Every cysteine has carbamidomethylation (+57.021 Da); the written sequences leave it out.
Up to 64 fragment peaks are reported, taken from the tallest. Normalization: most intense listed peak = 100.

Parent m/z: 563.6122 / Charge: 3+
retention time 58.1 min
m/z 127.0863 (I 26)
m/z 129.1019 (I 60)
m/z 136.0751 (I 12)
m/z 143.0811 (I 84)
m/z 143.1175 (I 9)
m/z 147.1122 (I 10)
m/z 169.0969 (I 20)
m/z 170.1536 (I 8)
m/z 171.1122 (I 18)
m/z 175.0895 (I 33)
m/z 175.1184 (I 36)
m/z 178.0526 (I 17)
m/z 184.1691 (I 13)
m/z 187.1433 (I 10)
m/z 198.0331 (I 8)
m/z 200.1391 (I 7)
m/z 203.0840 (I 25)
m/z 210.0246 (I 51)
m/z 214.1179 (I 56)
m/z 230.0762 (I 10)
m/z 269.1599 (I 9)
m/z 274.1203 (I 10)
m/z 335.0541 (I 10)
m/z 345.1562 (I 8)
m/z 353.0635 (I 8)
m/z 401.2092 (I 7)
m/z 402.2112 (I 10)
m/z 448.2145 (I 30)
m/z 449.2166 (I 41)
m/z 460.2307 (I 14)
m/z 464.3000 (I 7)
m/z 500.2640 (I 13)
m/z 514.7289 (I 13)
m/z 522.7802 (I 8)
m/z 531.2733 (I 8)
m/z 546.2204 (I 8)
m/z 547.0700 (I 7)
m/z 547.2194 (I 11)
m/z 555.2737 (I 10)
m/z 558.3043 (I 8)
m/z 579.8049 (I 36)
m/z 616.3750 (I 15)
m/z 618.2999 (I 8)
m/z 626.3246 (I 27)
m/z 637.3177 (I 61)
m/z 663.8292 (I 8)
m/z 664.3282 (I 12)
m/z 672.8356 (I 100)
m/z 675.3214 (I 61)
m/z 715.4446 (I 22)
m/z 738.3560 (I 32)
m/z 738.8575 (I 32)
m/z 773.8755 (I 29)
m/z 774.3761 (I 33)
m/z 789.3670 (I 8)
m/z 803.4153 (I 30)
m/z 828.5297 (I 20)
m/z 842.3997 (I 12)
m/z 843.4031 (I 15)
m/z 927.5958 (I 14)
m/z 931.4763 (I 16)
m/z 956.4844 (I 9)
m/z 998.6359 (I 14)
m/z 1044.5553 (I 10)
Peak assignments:
672.8356  y13++
143.0811  b2
637.3177  y12++
675.3214  y7
214.1179  b3
175.1184  y1
579.8049  y11++
774.3761  y15++ M+1
175.0895  int AM-CO
738.8575  y14++ M+1
738.3560  y14++
803.4153  y8
773.8755  y15++
203.0840  int AM
931.4763  y9
460.2307  y4
664.3282  y13-NH3++
230.0762  int N[Deamidated]N
274.1203  int AAM
1044.5553  y10
402.2112  y8++
618.2999  y6
663.8292  y13-H2O++
522.7802  y10++
531.2733  y5
345.1562  b4
Possible sequences:
1) AAAMAN[Deamidated]NLQKGSAGPMR (fairly high)
2) AAAMANN[Deamidated]LQKGSAGPMR (very low)
Chemical formula: C68H117N23O23S2
Theoretical neutral mass: 1687.8134 Da
Mass error: +0.8 ppm
Matched intensity: 56%
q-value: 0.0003

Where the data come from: Organisms in this study: Homo sapiens and Mus musculus. The proteins underwent trypsin digestion. Instrument of acquisition: Q Exactive.